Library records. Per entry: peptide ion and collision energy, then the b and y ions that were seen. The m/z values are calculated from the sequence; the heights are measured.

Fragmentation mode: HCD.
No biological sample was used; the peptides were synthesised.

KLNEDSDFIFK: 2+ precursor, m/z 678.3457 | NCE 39
147.11|82 (y1)
242.19|10 (b2)
294.18|100 (y2)
356.23|5 (b3)
407.27|13 (y3)
485.27|7 (b4)
554.33|17 (y4)
600.30|10 (b5)
687.33|9 (b6)
756.39|9 (y6)
802.36|63 (b7)
871.42|6 (y7)
949.43|34 (b8)
1000.46|5 (y8)
1062.51|8 (b9)
1114.51|7 (y9)
1227.59|5 (y10)

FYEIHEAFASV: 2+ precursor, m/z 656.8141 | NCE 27
118.09|31 (y1)
205.12|100 (y2)
276.16|13 (y3)
311.14|17 (b2)
440.18|14 (b3)
819.37|28 (b6)
890.40|36 (b7)
1002.49|13 (y9)
1037.47|42 (b8)
1108.51|50 (b9)
1195.54|15 (b10)

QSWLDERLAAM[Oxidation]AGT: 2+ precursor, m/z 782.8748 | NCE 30
120.07|37 (y1)
177.09|18 (y2)
216.10|89 (b2)
248.12|13 (y3)
395.16|21 (y4)
402.18|70 (b3)
466.20|17 (y5)
515.26|9 (b4)
550.28|15 (b9++)
585.80|28 (b10++)
650.32|100 (y7)
659.32|36 (b11++)
806.42|14 (y8)
915.43|13 (b7)
935.46|44 (y9)
1028.52|16 (b8)
1050.49|77 (y10)
1099.55|55 (b9)
1163.57|56 (y11)
1170.59|35 (b10)
1317.63|20 (b11)
1349.65|43 (y12)
1388.66|7 (b12)
1436.68|12 (y13)

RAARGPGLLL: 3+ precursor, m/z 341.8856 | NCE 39
132.10|69 (y1)
228.15|30 (b2)
245.19|2 (y2)
256.66|14 (b5++)
299.18|12 (b3)
305.18|4 (b6++)
333.69|100 (b7++)
390.24|12 (b8++)
666.38|23 (b7)
779.46|6 (b8)